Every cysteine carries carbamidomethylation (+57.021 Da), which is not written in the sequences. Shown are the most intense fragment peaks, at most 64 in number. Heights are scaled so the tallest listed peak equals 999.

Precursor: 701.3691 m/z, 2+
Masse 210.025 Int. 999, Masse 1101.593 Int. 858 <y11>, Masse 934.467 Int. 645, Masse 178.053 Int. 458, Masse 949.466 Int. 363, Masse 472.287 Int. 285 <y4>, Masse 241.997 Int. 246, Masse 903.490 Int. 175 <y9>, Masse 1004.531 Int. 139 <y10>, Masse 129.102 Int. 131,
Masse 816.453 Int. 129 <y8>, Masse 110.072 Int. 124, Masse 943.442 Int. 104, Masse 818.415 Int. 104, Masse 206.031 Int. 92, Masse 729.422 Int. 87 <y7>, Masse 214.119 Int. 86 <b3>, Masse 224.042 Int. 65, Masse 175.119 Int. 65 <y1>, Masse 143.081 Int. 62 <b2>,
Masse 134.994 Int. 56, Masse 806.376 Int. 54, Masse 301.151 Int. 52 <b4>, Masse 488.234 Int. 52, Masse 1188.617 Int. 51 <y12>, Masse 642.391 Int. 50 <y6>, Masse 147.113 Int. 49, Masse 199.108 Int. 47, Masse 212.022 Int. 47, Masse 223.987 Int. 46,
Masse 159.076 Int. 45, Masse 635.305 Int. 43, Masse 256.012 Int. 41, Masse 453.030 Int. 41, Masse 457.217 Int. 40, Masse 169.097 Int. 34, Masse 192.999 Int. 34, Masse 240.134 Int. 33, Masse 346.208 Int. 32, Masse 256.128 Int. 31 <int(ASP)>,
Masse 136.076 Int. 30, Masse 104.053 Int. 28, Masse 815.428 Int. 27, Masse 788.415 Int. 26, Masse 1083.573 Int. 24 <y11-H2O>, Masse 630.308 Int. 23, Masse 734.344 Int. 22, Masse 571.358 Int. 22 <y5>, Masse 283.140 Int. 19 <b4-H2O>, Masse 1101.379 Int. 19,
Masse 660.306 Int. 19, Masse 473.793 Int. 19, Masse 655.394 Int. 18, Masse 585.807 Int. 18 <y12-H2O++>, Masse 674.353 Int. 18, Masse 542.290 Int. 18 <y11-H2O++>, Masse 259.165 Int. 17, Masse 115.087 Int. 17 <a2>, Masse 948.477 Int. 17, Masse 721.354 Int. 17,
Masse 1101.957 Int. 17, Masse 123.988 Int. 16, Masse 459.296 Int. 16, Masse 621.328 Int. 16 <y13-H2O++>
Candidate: AAASPTSSSAVPLSR
Certainty: 0.99
Alternatives: none
Molecular formula: C58H100N18O22
Monoisotopic mass: 1400.7260 Da
Precursor mass error: -1.6 ppm
Bonds covered: 11 of 14
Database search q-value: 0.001
Protein match: 2-oxoglutarate dehydrogenase, mitochondrial (ACA1_268920, L8H4W8)
Residues: 54-68
Organism: Acanthamoeba castellanii
Precursor neutral mass: 1400.724 Da
Specificity: one end was not made by the enzyme

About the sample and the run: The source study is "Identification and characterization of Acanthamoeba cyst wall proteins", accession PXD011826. The origin of the sample is Acanthamoeba castellanii str. Neff. Sample details: strain: Neff; material: purified mature cyst walls. The digestion used trypsin.